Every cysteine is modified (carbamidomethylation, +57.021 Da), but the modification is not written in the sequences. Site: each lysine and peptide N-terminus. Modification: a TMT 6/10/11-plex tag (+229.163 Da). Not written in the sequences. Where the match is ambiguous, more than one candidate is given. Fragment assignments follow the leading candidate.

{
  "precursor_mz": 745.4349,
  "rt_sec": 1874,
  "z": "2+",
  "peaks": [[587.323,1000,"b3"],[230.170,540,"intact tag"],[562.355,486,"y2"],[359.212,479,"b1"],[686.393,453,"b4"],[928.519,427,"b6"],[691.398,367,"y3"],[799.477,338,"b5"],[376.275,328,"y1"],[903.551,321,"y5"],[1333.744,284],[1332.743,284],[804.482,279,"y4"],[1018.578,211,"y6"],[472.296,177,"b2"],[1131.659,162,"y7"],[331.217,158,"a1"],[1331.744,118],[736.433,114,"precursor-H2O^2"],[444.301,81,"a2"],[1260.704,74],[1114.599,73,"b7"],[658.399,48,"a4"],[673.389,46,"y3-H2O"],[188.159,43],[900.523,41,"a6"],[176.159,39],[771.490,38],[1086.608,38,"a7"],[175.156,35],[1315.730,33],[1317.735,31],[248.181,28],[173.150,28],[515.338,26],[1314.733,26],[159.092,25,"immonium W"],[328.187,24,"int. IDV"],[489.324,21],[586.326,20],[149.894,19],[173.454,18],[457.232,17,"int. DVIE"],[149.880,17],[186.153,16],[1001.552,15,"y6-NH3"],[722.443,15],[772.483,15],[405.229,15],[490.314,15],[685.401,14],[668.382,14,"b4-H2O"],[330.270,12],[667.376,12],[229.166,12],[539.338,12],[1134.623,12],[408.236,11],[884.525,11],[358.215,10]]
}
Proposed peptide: EIDVIEWK (0.99)
Modifications: only the fixed ones; Chemical formula: C64[13C]8H114N12[15N]2O19; Precursor mass error: -2.8 ppm; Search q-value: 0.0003; Precursor neutral mass: 1488.855 Da; Order not shown by the fragments: none

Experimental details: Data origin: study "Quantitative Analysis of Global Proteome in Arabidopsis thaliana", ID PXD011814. Source organism: Arabidopsis thaliana. Liquid nitrogen grinding, urea lysis, TCA precipitation, trypsin digestion, TMT 6-plex labelling, high pH RP-HPLC into 18 fractions, nanoLC-MS/MS on Q Exactive with EASY-nLC 1000. Recorded for this sample: material: seedling. The protein sample was treated with trypsin for digestion. Acquisition details: instrument Q Exactive, fragmentation HCD.